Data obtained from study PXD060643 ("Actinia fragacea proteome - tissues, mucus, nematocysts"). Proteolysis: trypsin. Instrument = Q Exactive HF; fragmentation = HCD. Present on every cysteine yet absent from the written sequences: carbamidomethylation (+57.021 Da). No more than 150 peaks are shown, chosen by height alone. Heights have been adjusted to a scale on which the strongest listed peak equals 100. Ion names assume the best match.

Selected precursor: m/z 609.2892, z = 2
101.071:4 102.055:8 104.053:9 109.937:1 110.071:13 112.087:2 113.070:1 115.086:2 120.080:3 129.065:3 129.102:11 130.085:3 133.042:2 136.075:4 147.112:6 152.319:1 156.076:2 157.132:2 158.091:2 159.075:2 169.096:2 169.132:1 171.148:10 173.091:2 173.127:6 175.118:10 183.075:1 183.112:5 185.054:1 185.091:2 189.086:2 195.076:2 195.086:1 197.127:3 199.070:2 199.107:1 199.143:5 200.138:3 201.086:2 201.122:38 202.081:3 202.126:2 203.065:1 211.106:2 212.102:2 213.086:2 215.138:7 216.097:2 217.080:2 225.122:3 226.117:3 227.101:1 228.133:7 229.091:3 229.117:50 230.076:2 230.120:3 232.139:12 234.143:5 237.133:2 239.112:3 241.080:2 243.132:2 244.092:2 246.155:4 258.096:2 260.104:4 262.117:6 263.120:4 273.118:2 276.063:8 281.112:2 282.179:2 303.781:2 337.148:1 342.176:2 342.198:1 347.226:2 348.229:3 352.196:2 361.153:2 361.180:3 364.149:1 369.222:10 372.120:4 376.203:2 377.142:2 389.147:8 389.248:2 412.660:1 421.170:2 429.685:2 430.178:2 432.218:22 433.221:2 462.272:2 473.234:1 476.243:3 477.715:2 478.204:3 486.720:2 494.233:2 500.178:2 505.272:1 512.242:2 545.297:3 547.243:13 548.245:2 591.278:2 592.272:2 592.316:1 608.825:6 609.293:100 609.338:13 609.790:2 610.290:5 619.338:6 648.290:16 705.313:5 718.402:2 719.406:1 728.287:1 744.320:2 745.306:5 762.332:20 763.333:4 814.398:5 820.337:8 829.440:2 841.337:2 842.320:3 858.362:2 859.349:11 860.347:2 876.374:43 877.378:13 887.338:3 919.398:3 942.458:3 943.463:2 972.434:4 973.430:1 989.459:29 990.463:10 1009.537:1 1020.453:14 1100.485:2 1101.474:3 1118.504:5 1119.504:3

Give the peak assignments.
175.118: y1
232.139: y2
361.180: y3
432.218: y4
547.243: y5
648.290: y6
762.332: y7
876.374: y8
989.459: y9
1118.504: y10
229.117: b2
342.198: b3
158.091: y1-NH3
744.320: y7-H2O
745.306: y7-NH3
858.362: y8-H2O
859.349: y8-NH3
429.685: y8-H2O 2+
430.178: y8-NH3 2+
972.434: y9-NH3
486.720: y9-NH3 2+
1100.485: y10-H2O
1101.474: y10-NH3
211.106: b2-H2O
201.122: a2
173.091: int. AE-CO
183.075: int. AE-H2O
189.086: int. TD-CO
199.070: int. TD-H2O
200.138: int. IN-CO
201.086: int. AE
215.138: int. EI-CO
216.097: int. NT
217.080: int. TD
225.122: int. EI-H2O
228.133: int. IN
229.091: int. NN
243.132: int. EI
342.176: int. INN
102.055: immonium E
112.087: immonium R-NH3
202.126: a2 13C
230.120: b2 13C
433.221: y4 13C
548.245: y5 13C
763.333: y7 13C
860.347: y8-NH3 13C
877.378: y8 13C
973.430: y9-NH3 13C
990.463: y9 13C
1119.504: y10 13C

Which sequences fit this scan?
VEINNTDAEGR
Conf.: 0.99
Lower-ranked matches: none in contention

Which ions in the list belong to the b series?
b2 and b3.

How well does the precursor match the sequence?
We calculate m/z 609.2915, so the error is -3.7 ppm.

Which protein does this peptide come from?
Probable aminopeptidase NPEPL1 (LOC116306163, A0A6P8IY42, Actinia tenebrosa), residues 330 to 340.

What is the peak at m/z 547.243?
The ion at m/z 547.243 is y5, corresponding to the last 5 residues (DAEGR), charge 1+.